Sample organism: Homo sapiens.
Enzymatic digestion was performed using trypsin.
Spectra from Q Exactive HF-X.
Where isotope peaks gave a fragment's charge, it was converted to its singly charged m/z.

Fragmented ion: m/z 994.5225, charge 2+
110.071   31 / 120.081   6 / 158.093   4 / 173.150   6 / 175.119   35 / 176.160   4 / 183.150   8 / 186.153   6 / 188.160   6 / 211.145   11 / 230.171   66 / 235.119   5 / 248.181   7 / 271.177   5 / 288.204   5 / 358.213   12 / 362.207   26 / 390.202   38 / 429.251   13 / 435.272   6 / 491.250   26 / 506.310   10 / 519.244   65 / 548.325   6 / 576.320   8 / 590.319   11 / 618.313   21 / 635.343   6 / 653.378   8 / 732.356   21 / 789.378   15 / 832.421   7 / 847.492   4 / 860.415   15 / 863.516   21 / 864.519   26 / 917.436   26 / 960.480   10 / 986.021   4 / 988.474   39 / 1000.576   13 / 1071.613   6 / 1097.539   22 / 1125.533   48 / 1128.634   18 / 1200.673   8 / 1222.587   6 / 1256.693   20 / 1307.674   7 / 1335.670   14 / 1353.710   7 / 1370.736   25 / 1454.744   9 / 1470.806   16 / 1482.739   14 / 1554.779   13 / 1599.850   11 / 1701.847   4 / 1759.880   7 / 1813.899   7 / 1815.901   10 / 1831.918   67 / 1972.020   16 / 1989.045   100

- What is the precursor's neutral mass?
  Evaluating 2 × (m/z − 1.00728) gives 1987.030 Da.

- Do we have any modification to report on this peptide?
  Yes, the peptide bears a TMT 6/10/11-plex tag on the N-terminus and carbamidomethylation on C1.

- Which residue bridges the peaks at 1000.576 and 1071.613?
  The step is 71.037; alanine (A) has residue mass 71.037 and matches it.

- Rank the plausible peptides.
  (+229.16)-C(+57.02)EVNGAGAHPLFAFLR (confident)

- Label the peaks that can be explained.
  110.071 immonium H; 120.081 immonium F; 158.093 y1-NH3; 175.119 y1; 183.150 internal PL-CO; 211.145 internal PL; 230.171 intact tag; 235.119 internal HP; 271.177 y2-NH3; 288.204 y2; 358.213 internal PLF; 362.207 a1; 390.202 b1; 429.251 internal PLFA; 435.272 y3; 491.250 a2; 506.310 y4; 519.244 b2; 576.320 internal PLFAF; 590.319 a3; 618.313 b3; 653.378 y5; 732.356 b4; 789.378 b5; 832.421 a6; 860.415 b6; 863.516 y7; 917.436 b7; 960.480 a8; 986.021 precursor-NH3++; 988.474 b8; 1000.576 y8; 1071.613 y9; 1097.539 a9; 1125.533 b9; 1128.634 y10; 1222.587 b10; 1256.693 y12; 1307.674 a11; 1335.670 b11; 1353.710 y13-NH3; 1370.736 y13; 1454.744 a12; 1482.739 b12

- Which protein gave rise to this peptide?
  Glutathione peroxidase 1 (GPX1, P07203), residues 115 to 130.

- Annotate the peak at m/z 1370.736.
  For m/z 1370.736, the assignment is y13: the last 13 residues (NGAGAHPLFAFLR), charge 1+.